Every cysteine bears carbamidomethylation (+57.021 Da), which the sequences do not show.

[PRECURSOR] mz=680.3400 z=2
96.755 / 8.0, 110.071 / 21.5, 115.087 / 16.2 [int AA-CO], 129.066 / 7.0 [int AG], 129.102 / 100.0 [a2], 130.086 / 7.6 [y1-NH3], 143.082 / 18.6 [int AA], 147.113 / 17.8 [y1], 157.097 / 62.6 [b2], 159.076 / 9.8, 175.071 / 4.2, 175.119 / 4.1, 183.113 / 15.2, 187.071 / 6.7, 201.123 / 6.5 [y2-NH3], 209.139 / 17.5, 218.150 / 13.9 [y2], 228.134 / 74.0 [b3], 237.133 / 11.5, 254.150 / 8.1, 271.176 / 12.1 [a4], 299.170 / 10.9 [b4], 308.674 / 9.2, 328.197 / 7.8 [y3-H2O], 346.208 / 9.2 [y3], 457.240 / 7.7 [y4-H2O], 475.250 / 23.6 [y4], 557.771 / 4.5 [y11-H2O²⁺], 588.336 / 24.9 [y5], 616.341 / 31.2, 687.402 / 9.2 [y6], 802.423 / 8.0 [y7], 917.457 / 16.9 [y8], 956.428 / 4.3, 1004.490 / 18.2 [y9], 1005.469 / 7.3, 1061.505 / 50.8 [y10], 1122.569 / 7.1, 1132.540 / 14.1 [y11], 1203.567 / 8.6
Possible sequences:
1. GVAAGSDDVIEQAK: 0.99
Modifications: none
Monoisotopic mass: 1358.6678 Da
Error: -1.7 ppm
Matched intensity: 76%
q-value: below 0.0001
Protein: FERM domain-containing protein (TRIADDRAFT_19795, B3RHY4)
Observed mass: 1358.665 Da
Residues the ladder does not order: G1-V2

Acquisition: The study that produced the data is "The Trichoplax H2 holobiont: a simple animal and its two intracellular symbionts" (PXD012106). The analysed material came from Trichoplax sp. H2. Recorded for this sample: material: whole animals. The digesting enzyme was trypsin. MS instrument: Q Exactive | fragmentation: HCD.